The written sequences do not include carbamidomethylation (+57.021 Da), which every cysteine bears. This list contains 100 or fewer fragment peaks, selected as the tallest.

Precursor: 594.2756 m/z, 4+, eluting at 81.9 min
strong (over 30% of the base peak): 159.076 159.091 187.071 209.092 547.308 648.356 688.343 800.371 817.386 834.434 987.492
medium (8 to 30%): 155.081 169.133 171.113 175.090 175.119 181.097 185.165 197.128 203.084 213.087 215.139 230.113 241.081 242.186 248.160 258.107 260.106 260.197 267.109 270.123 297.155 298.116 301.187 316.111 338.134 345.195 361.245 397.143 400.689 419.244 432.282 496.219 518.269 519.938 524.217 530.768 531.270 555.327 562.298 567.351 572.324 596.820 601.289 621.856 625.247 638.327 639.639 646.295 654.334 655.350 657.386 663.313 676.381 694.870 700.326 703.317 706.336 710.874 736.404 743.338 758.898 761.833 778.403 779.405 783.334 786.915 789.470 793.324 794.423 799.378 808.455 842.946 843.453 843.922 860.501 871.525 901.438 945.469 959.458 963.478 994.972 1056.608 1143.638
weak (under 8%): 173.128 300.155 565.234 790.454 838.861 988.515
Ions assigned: y2 +LK = 260.197, y6 = 794.423, y10++ = 596.820, y11++ +D = 654.334, y12++ +L = 710.874, y13++ +H = 779.405, y13+++ = 519.938, y14++ +E = 843.922, y15++ +D = 901.438, y15+++ = 601.289, y16+++ +D = 639.639, y17+++ +A = 663.313, y18+++ +E = 706.336, b3 +AGE = 258.107, b20+++ = 743.338, y2-H2O = 242.186, b16-NH3++ = 838.861, a3 = 230.113
Suggested sequence: AGEEADDEHLDGGQRLEEYLK - fairly confident, 90%
Mods: none
Molecular formula: C99H152N28O40
Error: +0.5 ppm
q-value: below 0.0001
Protein match: TPM domain-containing protein (SPO2950, Q5LP98)
Protein positions: 268-288
Organism: Ruegeria pomeroyi
Measured neutral mass: 2373.073 Da

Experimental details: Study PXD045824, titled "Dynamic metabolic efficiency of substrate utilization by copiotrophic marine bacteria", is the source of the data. Species listed for the study: Alteromonas macleodii and Ruegeria pomeroyi DSS-3. The sample: strain: DSS-3; material: cells; medium: glucose + acetate. Enzyme: trypsin. Mass spectrometer used: Orbitrap Fusion.